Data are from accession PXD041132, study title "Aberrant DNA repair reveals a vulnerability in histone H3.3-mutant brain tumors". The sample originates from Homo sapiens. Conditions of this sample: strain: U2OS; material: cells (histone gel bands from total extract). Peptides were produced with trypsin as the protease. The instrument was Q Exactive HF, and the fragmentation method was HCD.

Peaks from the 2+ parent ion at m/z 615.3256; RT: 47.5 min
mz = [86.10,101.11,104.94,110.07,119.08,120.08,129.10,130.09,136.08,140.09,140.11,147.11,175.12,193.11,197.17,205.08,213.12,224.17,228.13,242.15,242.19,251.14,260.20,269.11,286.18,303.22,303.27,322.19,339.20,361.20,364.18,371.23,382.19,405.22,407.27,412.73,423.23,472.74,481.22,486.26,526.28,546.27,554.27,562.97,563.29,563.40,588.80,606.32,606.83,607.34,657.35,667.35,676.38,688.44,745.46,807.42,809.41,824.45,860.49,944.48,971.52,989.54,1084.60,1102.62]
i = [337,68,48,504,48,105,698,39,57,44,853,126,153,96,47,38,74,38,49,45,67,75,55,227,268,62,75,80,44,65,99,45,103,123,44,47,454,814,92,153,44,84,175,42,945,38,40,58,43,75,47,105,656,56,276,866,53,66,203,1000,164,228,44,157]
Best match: TK[Propionyl]HMLPSGFR
Certainty: probable
Also possible: none
Modifications: propionylation on K2; Chemical formula: C55H88N16O14S; Calculated mass: 1228.6387 Da; Bond coverage: 6 of 9; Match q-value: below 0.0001; From protein: Large ribosomal subunit protein eL32 (RPL32, P62910); Protein positions: 66-75; Protein's organism: Homo sapiens; Measured neutral mass: 1228.637 Da
Peak annotations: 86.10 = imm(L/I), 110.07 = imm(H), 120.08 = imm(F), 175.12 = y1, 269.11 = int(HM), 286.18 = b2, 322.19 = y2, 361.20 = y3-18, 382.19 = int(HML), 405.22 = b3-18, 423.23 = b3, 472.74 = y8(2+), 526.28 = a4, 546.27 = y5-17, 554.27 = b4, 563.29 = y5, 606.32 = precursor-18(2+), 667.35 = b5, 676.38 = y6, 807.42 = y7, 944.48 = y8